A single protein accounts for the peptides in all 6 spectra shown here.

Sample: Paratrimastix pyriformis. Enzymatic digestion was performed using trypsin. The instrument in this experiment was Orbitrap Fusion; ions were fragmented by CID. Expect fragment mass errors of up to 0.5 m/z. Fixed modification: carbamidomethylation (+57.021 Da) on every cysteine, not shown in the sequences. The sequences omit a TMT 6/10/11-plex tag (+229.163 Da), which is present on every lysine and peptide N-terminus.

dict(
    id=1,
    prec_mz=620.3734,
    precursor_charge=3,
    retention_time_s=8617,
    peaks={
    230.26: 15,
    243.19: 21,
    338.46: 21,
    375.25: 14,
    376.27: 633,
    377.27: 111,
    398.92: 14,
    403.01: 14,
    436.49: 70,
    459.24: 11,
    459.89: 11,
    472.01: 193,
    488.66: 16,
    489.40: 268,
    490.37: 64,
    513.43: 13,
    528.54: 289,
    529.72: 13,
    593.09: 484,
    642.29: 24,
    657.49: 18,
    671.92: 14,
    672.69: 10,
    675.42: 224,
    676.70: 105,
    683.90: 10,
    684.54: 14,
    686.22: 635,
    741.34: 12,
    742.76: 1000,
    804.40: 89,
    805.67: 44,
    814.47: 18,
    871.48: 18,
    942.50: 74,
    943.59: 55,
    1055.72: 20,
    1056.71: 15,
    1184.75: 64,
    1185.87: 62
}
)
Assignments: 338.46 (y3^2), 376.27 (y1), 377.27 (y1+i), 436.49 (b7^2), 472.01 (b8^2), 489.40 (y2), 490.37 (y2+i), 528.54 (b9^2), 593.09 (b10^2), 642.29 (b4), 675.42 (y3), 676.70 (b11-18^2), 686.22 (b11^2), 742.76 (b12^2), 804.40 (y4), 814.47 (b6), 871.48 (b7), 942.50 (b8), 943.59 (b8+i), 1184.75 (b10)
Proposed sequence: ALVETAGALEWLK, probability 0.99

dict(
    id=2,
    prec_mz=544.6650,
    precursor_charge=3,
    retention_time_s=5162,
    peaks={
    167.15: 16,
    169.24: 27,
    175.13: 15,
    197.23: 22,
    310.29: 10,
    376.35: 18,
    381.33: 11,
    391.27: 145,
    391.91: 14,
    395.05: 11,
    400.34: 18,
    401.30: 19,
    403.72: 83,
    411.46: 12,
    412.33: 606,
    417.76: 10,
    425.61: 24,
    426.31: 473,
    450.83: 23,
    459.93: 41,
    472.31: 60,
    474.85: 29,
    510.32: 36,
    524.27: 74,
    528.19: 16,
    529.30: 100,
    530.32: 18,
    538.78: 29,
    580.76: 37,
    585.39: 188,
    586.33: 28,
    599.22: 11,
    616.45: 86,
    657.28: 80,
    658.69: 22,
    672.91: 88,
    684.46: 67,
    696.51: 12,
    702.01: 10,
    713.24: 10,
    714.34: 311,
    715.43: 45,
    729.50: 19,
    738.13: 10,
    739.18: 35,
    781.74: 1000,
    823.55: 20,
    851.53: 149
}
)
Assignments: 391.27 (y7^2), 426.31 (b6^2), 450.83 (y8-18^2), 459.93 (y8^2), 472.31 (y4), 474.85 (b7^2), 524.27 (b8^2), 529.30 (b3), 530.32 (b3+i), 538.78 (p-18^3), 580.76 (b9^2), 585.39 (y5), 586.33 (y5+i), 616.45 (b10^2), 657.28 (b4), 672.91 (b11^2), 684.46 (y6), 714.34 (b5), 715.43 (b5+i), 851.53 (b6)
Proposed sequence: AVEQGHPVLALIR, probability 0.99

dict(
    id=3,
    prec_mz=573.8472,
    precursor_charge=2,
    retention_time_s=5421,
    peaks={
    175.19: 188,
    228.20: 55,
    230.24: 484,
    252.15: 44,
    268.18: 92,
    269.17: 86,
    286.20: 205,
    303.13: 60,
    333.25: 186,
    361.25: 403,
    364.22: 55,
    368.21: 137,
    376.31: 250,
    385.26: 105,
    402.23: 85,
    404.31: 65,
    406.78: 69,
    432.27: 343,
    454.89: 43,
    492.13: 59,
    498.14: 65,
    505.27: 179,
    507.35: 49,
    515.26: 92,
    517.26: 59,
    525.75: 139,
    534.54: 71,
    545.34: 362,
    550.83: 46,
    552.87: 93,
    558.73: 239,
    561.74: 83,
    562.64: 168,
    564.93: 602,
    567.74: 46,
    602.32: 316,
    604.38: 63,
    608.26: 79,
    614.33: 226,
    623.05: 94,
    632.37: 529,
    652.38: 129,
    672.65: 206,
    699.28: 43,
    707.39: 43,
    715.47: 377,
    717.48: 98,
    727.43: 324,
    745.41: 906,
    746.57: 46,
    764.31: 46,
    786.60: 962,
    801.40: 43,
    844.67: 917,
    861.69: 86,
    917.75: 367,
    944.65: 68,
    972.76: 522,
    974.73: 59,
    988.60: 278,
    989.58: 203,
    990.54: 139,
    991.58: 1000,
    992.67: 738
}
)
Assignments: 175.19 (y1), 286.20 (y2-17), 303.13 (y2), 333.25 (a1), 361.25 (b1), 385.26 (y3-17), 402.23 (y3), 404.31 (a2), 432.27 (b2), 515.26 (y4), 517.26 (a3), 545.34 (b3), 564.93 (p-18^2), 602.32 (y5), 604.38 (a4), 614.33 (b4-18), 632.37 (b4), 715.47 (y6), 717.48 (a5), 727.43 (b5-18), 745.41 (b5), 746.57 (b5+i), 786.60 (y7), 844.67 (b6), 944.65 (a7)
Proposed sequence: MALSIVQR, probability 0.99

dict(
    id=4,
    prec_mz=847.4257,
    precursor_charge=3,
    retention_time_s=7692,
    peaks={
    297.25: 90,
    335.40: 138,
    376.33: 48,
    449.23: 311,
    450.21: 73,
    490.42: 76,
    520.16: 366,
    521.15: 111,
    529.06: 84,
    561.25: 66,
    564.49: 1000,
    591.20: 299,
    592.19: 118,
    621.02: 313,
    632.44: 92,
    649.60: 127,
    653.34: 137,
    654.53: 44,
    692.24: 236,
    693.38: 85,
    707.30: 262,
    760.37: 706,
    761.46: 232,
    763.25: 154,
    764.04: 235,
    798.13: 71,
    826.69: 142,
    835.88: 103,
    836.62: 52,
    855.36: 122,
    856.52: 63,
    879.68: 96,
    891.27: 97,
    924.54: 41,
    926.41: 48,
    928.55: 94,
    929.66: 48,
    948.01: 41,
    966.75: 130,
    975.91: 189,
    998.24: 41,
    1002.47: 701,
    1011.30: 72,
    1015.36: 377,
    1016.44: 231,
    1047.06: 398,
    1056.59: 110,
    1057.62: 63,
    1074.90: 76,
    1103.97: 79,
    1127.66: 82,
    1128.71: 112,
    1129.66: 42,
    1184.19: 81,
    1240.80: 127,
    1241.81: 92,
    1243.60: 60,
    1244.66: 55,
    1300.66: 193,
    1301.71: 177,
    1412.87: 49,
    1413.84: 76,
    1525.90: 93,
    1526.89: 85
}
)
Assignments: 449.23 (y3), 450.21 (y3+i), 490.42 (b2), 520.16 (y4), 521.15 (y4+i), 561.25 (b3), 564.49 (b9^2 or y9^2), 591.20 (y5), 592.19 (y5+i), 621.02 (b10^2), 632.44 (b4), 649.60 (b11^2), 692.24 (y6), 693.38 (y6+i), 707.30 (y12^2), 760.37 (b5), 761.46 (b5+i), 763.25 (b13^2), 855.36 (y7), 856.52 (y7+i), 891.27 (y16^2), 928.55 (b7), 929.66 (b7+i), 966.75 (b16-18^2), 975.91 (b16^2), 1002.47 (b17-18^2), 1015.36 (y8), 1016.44 (y8+i), 1056.59 (b8), 1057.62 (b8+i), 1127.66 (b9), 1240.80 (b10), 1241.81 (b10+i), 1243.60 (y10), 1244.66 (y10+i), 1300.66 (y11), 1301.71 (y11+i), 1412.87 (b12), 1525.90 (b13), 1526.89 (b13+i)
Proposed sequence: FIAAQPAQALGDICYTAANCR, probability 0.99

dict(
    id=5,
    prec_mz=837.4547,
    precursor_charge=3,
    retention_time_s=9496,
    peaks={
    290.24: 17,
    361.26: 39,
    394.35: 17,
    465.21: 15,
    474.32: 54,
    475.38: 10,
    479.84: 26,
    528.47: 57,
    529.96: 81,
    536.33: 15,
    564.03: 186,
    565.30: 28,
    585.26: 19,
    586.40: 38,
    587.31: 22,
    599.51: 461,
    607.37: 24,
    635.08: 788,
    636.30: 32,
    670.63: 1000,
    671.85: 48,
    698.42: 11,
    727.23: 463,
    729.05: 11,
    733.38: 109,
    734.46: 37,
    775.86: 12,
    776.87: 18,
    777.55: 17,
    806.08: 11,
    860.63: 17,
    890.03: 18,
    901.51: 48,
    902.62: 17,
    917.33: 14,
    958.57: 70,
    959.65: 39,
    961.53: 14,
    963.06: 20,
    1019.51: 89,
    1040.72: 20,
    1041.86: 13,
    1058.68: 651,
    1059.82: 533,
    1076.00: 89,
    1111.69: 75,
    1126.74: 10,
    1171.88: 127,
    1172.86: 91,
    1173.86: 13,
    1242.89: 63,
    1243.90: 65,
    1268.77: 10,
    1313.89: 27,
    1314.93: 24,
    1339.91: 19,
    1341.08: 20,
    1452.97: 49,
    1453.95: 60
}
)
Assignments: 474.32 (y4), 475.38 (y4+i), 479.84 (b8^2), 528.47 (b9^2), 529.96 (y9^2), 564.03 (b10^2), 565.30 (b3), 586.40 (y10^2), 599.51 (b11^2), 635.08 (b12^2), 670.63 (b13^2), 727.23 (b14^2), 733.38 (b5), 734.46 (b5+i), 901.51 (b7), 902.62 (b7+i), 958.57 (b8), 959.65 (b8+i), 1019.51 (b19^2), 1058.68 (y9), 1059.82 (y9+i), 1076.00 (b20^2 or y22^2), 1171.88 (y10), 1172.86 (y10+i), 1242.89 (y11), 1268.77 (b12), 1313.89 (y12), 1314.93 (y12+i), 1452.97 (b14)
Proposed sequence: MGFPAPAGPAAAALPTCLLLADR, probability 0.99

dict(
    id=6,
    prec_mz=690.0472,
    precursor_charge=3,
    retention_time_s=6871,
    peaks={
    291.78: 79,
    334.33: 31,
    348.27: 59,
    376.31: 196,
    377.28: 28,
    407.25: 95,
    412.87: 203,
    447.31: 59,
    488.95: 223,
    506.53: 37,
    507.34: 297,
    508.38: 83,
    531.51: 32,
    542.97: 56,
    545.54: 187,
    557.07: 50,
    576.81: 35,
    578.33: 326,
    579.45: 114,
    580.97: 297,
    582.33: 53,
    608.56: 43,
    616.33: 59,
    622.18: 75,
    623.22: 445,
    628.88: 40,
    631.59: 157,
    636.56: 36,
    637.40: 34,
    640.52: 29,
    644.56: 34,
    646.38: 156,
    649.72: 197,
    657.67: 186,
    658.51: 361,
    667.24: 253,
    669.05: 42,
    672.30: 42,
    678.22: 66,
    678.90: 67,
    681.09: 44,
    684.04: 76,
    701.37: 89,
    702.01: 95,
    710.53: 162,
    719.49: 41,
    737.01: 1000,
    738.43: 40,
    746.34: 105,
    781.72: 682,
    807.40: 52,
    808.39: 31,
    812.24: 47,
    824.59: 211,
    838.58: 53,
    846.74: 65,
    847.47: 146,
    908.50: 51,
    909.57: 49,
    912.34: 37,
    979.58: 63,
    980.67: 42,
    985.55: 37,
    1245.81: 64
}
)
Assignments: 376.31 (y1), 377.28 (y1+i), 407.25 (b5^2), 488.95 (b6^2), 507.34 (y2), 508.38 (y2+i), 545.54 (b7^2), 578.33 (y3), 579.45 (y3+i), 580.97 (b8^2 or y14^3), 631.59 (b9^2), 667.24 (b10^2), 701.37 (b11-18^2), 710.53 (b11^2), 719.49 (y5-17), 737.01 (b12-18^2), 746.34 (b12^2), 781.72 (b13^2), 807.40 (y6), 808.39 (y6+i), 908.50 (y7), 979.58 (y8), 980.67 (y8+i)
Proposed sequence: VAFEHYIATASAAMK, probability 0.99

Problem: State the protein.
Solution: Narbonolide/10-deoxymethynolide synthase PikA1 (PAPYR_8948, A0ABQ8U9J5).